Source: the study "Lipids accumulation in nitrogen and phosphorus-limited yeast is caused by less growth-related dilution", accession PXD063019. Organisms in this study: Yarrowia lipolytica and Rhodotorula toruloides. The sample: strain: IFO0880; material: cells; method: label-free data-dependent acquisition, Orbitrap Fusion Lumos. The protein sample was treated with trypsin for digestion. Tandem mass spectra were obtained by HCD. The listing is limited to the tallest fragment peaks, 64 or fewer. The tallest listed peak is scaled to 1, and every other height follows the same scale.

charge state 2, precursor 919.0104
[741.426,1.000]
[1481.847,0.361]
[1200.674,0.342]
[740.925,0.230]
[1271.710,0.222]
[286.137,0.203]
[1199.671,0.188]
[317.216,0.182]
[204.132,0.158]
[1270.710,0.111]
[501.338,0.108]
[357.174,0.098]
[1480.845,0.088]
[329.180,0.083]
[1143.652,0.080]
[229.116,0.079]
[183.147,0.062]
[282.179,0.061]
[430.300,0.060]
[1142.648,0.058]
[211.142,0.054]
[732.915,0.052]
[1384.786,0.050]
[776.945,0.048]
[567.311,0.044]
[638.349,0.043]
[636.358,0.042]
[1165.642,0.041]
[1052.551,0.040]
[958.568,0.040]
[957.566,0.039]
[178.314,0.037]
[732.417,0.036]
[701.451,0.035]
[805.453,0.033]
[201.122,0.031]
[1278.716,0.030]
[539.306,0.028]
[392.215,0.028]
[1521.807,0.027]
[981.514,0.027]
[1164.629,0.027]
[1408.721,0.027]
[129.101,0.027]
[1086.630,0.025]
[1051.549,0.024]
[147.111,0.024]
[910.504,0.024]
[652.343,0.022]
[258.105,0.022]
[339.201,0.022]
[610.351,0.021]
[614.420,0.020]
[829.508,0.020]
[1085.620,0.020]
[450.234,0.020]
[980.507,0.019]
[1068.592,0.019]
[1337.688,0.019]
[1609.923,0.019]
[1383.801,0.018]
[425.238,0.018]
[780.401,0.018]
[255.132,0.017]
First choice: VEGAPLAGGQQQSIAILGK
Assignment confidence: almost certain
Chemical formula: C80H137N23O26; Error: -2.3 ppm; Share of listed intensity explained: 47%; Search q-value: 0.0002; Measured neutral mass: 1836.006 Da
Peak labels:
147.11  y1
204.13  y2
317.22  y3
430.30  y4
501.34  y5
614.42  y6
701.45  y7
829.51  y8
957.57  y9
1085.62  y10
1142.65  y11
1199.67  y12
1270.71  y13
1383.80  y14
1480.85  y15
740.93  y15^2
229.12  b2
286.14  b3
357.17  b4
567.31  b6
638.35  b7
129.10  y1-H2O
1068.59  y10-NH3
732.42  y15-NH3^2
201.12  a2
329.18  a4
610.35  a7
910.50  precursor-NH3^2
258.11  int EGA
282.18  int APL
339.20  int GAPL
732.92  y15-NH3^2 13C
958.57  y9 13C
1086.63  y10 13C
1143.65  y11 13C